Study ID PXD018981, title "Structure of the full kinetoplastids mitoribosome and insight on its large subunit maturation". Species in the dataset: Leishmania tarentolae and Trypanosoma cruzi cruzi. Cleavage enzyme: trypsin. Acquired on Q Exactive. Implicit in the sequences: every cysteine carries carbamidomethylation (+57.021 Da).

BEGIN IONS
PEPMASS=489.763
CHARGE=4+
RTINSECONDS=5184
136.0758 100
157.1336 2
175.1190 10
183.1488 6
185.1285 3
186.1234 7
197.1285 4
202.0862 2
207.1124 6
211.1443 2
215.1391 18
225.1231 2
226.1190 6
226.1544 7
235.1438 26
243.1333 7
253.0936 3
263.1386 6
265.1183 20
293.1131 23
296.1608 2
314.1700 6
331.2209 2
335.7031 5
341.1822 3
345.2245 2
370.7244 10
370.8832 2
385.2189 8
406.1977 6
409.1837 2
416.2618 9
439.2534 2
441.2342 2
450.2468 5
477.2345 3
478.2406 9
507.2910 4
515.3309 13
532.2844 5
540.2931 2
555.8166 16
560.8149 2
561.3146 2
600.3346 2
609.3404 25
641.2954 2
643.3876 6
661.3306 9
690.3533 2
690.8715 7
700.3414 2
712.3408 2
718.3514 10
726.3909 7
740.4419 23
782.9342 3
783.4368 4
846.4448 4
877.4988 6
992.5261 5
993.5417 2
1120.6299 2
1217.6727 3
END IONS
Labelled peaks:
ion	m/z
y1 +R	175.1190
y3 +GI	345.2245
y4 +A	416.2618
y5 +V	515.3309
y6 +Q	643.3876
y7 +P	740.4419
y7 2+	370.7244
y8 +H	877.4988
y8 2+	439.2534
y9 +D	992.5261
y10 +K	1120.6299
y10 2+	560.8149
y11 +P	1217.6727
y11 2+	609.3404
y12 2+ +Y	690.8715
y13 2+ +A	726.3909
y14 2+ +L	782.9342
b2 +VY	263.1386
y11-H2O 2+	600.3346
a2	235.1438
int. LA-CO	157.1336
int. LA	185.1285
int. EL-CO	215.1391
int. EL-H2O	225.1231
int. PQ	226.1190
int. PK	226.1544
int. EL	243.1333
int. DH	253.0936
int. YE-CO	265.1183
int. YE	293.1131
int. ELA-H2O	296.1608
int. ELA	314.1700
int. PKD	341.1822
int. YEL	406.1977
int. YELA	477.2345
int. PKDH	478.2406
Imm-Y	136.0758
y10 2+ M+1	561.3146
y14 2+ M+1	783.4368
Sequence: VYELAYPKDHPQVAGIR [0.99]
Modified residues: none | Intensity explained: 78% | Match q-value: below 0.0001 | Protein: Uncharacterized protein (LtaPh_3026500, A0A640KMQ3) | Residues: 245-261 | Protein's organism: Leishmania tarentolae | Measured neutral mass: 1955.023 Da
Likely interfering peptide: RLDFEGKPLTELPERR (4+, m/z 489.77): y2 331.2209, b3 385.2189, b4 532.2844, b5 661.3306, b6 718.3514, b7 846.4448